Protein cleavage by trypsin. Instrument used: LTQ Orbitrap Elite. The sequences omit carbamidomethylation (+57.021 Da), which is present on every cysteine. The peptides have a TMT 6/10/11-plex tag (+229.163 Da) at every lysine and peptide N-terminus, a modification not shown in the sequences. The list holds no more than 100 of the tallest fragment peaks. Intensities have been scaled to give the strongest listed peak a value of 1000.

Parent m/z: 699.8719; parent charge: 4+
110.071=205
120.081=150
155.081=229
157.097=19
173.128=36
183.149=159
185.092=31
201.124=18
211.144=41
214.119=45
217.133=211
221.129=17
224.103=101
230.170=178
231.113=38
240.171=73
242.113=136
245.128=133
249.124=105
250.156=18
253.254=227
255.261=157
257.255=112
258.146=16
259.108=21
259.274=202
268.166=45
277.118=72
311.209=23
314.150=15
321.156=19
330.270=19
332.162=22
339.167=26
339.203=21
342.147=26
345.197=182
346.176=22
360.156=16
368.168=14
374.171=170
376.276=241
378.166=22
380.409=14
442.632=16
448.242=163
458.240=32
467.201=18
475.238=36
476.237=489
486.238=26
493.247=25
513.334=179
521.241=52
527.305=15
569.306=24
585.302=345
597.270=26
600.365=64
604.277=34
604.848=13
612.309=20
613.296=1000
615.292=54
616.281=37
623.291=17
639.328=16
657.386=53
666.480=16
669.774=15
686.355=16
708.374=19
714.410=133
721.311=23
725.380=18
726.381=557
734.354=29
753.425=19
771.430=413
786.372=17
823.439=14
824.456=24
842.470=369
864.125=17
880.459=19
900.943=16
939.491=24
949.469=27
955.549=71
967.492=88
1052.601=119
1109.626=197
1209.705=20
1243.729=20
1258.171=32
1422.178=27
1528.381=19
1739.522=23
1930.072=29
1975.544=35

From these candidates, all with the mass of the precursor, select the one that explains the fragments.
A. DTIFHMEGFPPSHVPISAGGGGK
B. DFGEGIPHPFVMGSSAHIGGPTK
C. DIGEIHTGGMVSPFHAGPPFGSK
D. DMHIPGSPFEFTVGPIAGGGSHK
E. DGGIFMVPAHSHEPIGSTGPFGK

Candidate D.

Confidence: 0.99
Annotation:
  110.071 imm. H
  120.081 imm. F
  155.081 int(PG)
  157.097 int(VG)
  173.128 int(TV-CO)
  183.149 int(IP-CO)
  185.092 int(SP)
  201.124 int(TV)
  211.144 int(IP)
  217.133 int(PF-CO)
  221.129 int(FT-CO)
  224.103 int(PGS-H2O)
  230.170 tag ion
  231.113 int(FT-H2O)
  242.113 int(PGS)
  245.128 int(PF)
  249.124 int(FT)
  258.146 int(TVG)
  259.108 int(FE-H2O)
  268.166 int(IPG)
  277.118 int(FE)
  314.150 int(SPF-H2O)
  332.162 int(SPF)
  339.167 int(PGSP)
  339.203 int(GPIA)
  345.197 b1
  360.156 int(EFT-H2O)
  374.171 int(PFE)
  376.276 y1
  378.166 int(EFT)
  448.242 a2
  475.238 b7-H2O++
  476.237 b2
  486.238 int(PGSPF)
  513.334 y2
  521.241 int(PFEF)
  585.302 a3
  600.365 y3
  604.848 y11++
  613.296 b3
  657.386 y4
  708.374 b4-H2O
  714.410 y5
  726.381 b4
  753.425 y6-H2O
  771.430 y6
  823.439 b5
  824.456 y7-H2O
  842.470 y7
  880.459 b6
  939.491 a7
  949.469 b7-H2O
  955.549 y8
  967.492 b7
  1052.601 y9
  1109.626 y10